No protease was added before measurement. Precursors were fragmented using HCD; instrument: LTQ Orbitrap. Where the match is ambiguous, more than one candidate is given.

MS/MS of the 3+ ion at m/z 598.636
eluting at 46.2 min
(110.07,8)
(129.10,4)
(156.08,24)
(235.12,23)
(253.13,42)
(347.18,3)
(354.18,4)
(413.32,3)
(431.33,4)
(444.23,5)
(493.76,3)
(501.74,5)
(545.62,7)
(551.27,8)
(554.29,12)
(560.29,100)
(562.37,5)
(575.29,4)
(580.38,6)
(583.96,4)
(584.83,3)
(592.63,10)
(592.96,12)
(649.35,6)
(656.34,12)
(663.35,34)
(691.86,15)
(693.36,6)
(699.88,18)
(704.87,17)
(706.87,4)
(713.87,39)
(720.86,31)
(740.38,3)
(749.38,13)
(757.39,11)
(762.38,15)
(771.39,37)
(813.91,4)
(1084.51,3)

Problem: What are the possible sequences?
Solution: DPANRRYEVPLETPH
Match probability: 0.99

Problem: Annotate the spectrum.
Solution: Imm-H 110.07; y1 156.08; y2-H2O 235.12; y2 253.13; y6 2+ 347.18; y3 354.18; b8 2+ 501.74; b9 2+ 551.27; y14 3+ 560.29; parent-H2O 3+ 592.63; parent-NH3 3+ 592.96; b11 2+ 656.34; y6 693.36; b12 2+ 720.86; b13-H2O 2+ 762.38; b13 2+ 771.39